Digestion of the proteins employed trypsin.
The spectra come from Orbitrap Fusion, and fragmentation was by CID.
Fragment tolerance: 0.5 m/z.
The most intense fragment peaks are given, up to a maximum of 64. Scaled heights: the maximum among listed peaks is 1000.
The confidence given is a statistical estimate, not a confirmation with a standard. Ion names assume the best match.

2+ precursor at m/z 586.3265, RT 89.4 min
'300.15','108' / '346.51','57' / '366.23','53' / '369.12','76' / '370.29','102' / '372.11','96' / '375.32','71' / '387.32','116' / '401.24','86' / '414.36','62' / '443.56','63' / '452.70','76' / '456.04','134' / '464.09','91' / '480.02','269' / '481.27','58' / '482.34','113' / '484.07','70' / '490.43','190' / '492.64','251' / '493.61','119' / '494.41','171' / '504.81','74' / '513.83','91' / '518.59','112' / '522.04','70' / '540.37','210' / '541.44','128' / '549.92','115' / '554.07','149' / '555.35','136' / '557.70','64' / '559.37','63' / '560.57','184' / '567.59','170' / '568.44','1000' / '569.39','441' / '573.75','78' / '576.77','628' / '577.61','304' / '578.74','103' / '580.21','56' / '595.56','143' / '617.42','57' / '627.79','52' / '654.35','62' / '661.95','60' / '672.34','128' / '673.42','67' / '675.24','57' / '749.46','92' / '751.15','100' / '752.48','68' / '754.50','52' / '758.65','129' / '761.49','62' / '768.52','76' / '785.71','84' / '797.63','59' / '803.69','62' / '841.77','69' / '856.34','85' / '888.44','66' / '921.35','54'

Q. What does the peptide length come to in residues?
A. 10 residues long.

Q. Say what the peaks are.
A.
y4	482.34
y5	595.56
y6	758.65
y9^2	522.04
b4	414.36
b7	803.69
b5-H2O	559.37
b6-H2O	672.34

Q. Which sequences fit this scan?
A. {"ENGIYLIDVK(+8)": 0.98}